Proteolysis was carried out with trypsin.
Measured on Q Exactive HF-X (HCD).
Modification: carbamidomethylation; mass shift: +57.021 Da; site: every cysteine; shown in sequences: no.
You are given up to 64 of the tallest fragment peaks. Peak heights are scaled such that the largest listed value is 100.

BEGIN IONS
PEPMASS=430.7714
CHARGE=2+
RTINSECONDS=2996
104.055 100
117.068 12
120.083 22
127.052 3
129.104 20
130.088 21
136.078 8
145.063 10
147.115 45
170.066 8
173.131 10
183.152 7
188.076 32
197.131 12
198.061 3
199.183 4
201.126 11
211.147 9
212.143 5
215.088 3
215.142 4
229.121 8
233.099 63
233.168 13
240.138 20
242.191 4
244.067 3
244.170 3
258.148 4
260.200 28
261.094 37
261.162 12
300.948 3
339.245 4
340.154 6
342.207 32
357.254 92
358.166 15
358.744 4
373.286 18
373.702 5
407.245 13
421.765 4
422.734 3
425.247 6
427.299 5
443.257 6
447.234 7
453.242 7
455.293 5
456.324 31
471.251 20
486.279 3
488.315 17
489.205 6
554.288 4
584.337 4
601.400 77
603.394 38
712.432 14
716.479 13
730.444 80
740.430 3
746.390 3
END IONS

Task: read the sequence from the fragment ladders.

The neutral mass is 859.528 Da for the 2+ precursor at m/z 430.7714.

y ions, from the C-terminus, starting at water plus a proton (19.018):
y1 147.115: +128.097 = K
y2 260.200: +113.085 = L/I
y3 357.254: +97.054 = P
y4 456.324: +99.070 = V
y5 603.394: +147.070 = F
y6 716.479: +113.085 = L/I
Step from the last y ion to MH+: 144.06 = maybe G + S; order not shown

b ions: N-terminus first, starting mass one proton (1.007):
b2 145.063: +144.056 = maybe G + S; order not shown
b3 258.148: +113.085 = L/I

What the steps support is [144.056]LFVPLK; they leave the rest open. Mass does not tell L from I, so L stands for either.

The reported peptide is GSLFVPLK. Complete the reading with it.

144.056: GS, 144.053 by calculation
Calculated mass 859.517 Da; observed 859.528 Da.

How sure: 99%
Peak identities:
147.12: y(1)+
260.20: y(2)+
357.25: y(3)+
456.32: y(4)+
603.39: y(5)+
716.48: y(6)+
358.74: y(6)++
145.06: b(2)+
258.15: b(3)+
129.10: y(1)-H2O+
130.09: y(1)-NH3+
242.19: y(2)-H2O+
339.25: y(3)-H2O+
127.05: b(2)-H2O+
240.14: b(3)-H2O+
486.28: b(5)-H2O+
117.07: a(2)+
421.77: p-H2O++
120.08: imm F
Likely also present: MELDLIK (2+, m/z 431.25): b(2)+ 261.09, y(3)+ 373.29, y(4)+ 488.32, b(4)+ 489.21, y(5)+ 601.40, y(6)+ 730.44